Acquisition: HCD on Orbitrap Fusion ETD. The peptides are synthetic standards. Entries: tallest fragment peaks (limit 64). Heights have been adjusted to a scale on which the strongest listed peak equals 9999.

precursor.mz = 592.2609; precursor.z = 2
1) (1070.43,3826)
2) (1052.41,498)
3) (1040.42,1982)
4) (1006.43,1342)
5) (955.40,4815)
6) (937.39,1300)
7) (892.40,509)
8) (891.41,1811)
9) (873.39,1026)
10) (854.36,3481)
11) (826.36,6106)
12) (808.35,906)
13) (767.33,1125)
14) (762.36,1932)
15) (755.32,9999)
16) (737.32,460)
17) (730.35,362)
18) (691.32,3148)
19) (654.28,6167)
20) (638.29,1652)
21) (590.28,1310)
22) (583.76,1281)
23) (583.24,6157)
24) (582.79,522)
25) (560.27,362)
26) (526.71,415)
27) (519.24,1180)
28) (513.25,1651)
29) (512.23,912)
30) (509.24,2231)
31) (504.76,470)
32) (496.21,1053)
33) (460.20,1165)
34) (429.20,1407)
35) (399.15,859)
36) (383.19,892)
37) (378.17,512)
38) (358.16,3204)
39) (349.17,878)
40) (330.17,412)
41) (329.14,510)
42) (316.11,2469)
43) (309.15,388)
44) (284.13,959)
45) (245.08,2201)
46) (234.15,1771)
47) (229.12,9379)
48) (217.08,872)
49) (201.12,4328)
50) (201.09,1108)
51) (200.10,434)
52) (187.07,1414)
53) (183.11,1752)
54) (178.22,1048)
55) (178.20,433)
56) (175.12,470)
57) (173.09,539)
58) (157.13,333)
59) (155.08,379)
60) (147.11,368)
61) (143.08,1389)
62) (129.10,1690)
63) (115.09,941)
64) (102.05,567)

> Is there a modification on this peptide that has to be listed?
Yes, it is modified: oxidation on M8.

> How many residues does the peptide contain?
Length: 11 residues.

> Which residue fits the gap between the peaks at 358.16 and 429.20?
Here the gap is 71.04, a match for alanine (A) with its residue mass of 71.04.

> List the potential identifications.
#1 LDEATASM[+15.9949]DSK [0.99]

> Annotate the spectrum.
102.05: Imm-E
129.10: y1-18
147.11: y1
155.08: internal AT-18
173.09: internal AT
201.09: internal EA
201.12: a2
217.08: internal DE-28
229.12: b2
234.15: y2
245.08: internal DE
316.11: internal DEA
330.17: a3
349.17: y3
358.16: b3
378.17: y7^2
429.20: b4
496.21: y4
519.24: y5-64
526.71: y10-18^2
560.27: p-64^2
583.24: y5
590.28: y6-64
654.28: y6
691.32: y7-64
737.32: y7-18
755.32: y7
762.36: y8-64
808.35: y8-18
826.36: y8
891.41: y9-64
892.40: y9-64 13C
937.39: y9-18
955.40: y9
1006.43: y10-64
1052.41: y10-18
1070.43: y10

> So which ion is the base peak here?
Ion: y7. m/z: 755.32. Corresponds to the last 7 residues (TASMDSK), charge 1+.

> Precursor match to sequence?
We calculate m/z 592.2610, so the error is -0.2 ppm.

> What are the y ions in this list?
y1, y2, y3, y4, y5, y6, y7, y8, y9 and y10.

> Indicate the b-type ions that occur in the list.
b2, b3 and b4.